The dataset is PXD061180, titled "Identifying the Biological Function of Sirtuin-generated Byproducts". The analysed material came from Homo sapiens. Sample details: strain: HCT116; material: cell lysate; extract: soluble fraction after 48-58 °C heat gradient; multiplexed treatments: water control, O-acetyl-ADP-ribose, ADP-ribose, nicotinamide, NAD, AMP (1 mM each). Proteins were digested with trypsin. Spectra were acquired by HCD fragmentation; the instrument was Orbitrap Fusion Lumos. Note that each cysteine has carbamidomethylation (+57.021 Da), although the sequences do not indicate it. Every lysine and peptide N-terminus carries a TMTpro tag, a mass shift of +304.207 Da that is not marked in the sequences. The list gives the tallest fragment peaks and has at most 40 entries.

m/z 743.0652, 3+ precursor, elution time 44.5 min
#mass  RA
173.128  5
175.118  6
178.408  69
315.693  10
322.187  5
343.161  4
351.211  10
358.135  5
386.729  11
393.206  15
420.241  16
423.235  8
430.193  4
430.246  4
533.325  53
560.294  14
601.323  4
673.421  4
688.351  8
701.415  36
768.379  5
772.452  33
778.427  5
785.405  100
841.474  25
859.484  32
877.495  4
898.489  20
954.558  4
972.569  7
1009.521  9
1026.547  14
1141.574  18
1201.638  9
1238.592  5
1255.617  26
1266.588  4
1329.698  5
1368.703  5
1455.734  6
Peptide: DLPAASLNDQLPQHTFR
Posterior probability: 0.99
Lower-ranked matches: none close
Calculated mass: 2226.1718 Da; Precursor mass error: +0.9 ppm; Explained intensity: 80%; Backbone bonds with an ion: 15 of 16; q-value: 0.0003; Protein: Geranylgeranyl transferase type-2 subunit alpha (RABGGTA, Q92696); Protein's organism: Homo sapiens; Order not fixed by the main ion series: P3-A4
Identified fragments: y6 (785.405), b2 (533.325), b4 (701.415), b5 (772.452), b6 (859.484), y10 (1255.617), b6-H2O (841.474), y7 (898.489), y9 (1141.574), b1 (420.241), y6(2+) (393.206), y4 (560.294), y8 (1026.547), b9 (1201.638), y8-NH3 (1009.521), y3 (423.235), y5 (688.351), b7 (972.569), y1 (175.118), y12 (1455.734), int NDQ (358.135), y2 (322.187), y6-NH3 (768.379), b10 (1329.698), y11 (1368.703), y10-NH3 (1238.592), b7-H2O (954.558), int LND (343.161), a4 (673.421), int SLND (430.193)